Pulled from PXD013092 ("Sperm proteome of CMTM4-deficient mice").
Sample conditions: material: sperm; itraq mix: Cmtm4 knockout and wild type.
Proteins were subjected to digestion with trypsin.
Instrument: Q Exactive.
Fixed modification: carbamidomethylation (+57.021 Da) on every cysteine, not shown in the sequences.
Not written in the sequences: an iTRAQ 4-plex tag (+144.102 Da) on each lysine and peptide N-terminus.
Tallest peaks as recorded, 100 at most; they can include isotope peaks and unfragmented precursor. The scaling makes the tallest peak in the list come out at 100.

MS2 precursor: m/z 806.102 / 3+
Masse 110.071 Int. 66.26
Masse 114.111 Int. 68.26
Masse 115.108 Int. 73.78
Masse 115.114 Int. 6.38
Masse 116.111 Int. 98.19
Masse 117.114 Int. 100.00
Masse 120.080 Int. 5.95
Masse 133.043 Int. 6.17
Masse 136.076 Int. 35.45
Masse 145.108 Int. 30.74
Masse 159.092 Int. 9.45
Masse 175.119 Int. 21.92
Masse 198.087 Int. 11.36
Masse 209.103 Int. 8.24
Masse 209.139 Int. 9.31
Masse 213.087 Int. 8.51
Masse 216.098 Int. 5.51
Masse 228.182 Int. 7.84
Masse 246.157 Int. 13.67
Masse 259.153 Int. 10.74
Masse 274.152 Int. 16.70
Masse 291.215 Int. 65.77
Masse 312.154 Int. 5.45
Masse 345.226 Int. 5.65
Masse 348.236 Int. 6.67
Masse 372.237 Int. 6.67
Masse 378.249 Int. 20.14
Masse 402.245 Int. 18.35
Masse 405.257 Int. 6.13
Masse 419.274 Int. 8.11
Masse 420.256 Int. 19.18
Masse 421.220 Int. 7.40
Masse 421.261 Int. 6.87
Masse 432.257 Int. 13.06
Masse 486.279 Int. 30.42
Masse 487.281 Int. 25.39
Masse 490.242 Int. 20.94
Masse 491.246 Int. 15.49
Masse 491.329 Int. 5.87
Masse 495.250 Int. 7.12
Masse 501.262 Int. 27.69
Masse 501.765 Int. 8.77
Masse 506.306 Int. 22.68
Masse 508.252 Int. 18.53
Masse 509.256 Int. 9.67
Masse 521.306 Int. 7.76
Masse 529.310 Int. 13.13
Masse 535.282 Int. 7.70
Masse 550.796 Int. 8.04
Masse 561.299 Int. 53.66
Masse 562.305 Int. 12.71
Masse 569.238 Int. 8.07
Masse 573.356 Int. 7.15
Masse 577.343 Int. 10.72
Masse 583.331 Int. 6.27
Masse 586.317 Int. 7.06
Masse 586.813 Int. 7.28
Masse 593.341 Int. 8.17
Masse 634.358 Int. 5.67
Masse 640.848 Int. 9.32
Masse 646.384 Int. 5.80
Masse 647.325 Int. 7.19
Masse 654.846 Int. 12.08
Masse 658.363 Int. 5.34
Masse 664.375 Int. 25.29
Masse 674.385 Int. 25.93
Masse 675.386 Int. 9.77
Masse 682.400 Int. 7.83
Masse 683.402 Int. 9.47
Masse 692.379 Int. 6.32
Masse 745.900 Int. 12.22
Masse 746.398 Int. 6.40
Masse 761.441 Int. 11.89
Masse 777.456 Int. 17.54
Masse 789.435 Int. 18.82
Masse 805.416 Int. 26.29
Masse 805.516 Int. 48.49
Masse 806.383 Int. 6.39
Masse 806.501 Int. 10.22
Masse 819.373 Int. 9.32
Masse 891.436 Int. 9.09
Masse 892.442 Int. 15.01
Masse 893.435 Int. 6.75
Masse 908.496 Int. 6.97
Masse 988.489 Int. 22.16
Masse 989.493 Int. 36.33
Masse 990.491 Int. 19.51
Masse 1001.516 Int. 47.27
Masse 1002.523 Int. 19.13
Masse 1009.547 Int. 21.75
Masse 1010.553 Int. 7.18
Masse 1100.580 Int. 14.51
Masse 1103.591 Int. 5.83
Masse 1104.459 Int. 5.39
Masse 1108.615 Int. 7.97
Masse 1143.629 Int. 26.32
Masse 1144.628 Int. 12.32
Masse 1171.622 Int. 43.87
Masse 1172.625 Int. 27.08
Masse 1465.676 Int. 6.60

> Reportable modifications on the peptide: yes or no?
No reportable modification.

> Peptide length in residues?
Number of residues: 19.

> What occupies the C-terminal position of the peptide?
K = lysine.

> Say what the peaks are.
| m/z | ion |
|---|---|
| 291.215 | y(1) |
| 419.274 | y(2) |
| 506.306 | y(3) |
| 577.343 | y(4) |
| 664.375 | y(5) |
| 777.456 | y(6) |
| 908.496 | y(7) |
| 1009.547 | y(8) |
| 1108.615 | y(9) |
| 789.435 | b(5) |
| 1001.516 | b(7) |
| 501.262 | b(7)^2+ |
| 1100.580 | b(8) |
| 550.796 | b(8)^2+ |
| 1171.622 | b(9) |
| 586.317 | b(9)^2+ |
| 654.846 | b(10)^2+ |
| 402.245 | y(2)-17 |
| 745.900 | b(12)-18^2+ |
| 761.441 | a(5) |
| 1143.629 | a(9) |
| 198.087 | int(SQ-18) |
| 209.103 | int(AH) |
| 213.087 | int(PD) |
| 216.098 | int(SQ) |
| 312.154 | int(PDV) |
| 110.071 | Imm-H |
| 136.076 | Imm-Y |
| 145.108 | whole tag |
| 114.111 | reporter ion |
| 115.108 | reporter ion |
| 115.114 | reporter ion |
| 116.111 | reporter ion |
| 117.114 | reporter ion |
| 501.765 | b(7)^2+ iso1 |
| 746.398 | b(12)-18^2+ iso1 |
| 1002.523 | b(7) iso1 |
| 1010.553 | y(8) iso1 |
| 1144.628 | a(9) iso1 |
| 1172.625 | b(9) iso1 |

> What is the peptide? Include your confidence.
RDYPLPDVAHVTMLSASQK (prob. 99%)

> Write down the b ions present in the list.
b5, b7, b8, b9 and b10.

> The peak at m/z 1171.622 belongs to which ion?
Peak m/z 1171.622 -> b(9): the first 9 residues (RDYPLPDVA), charge 1+.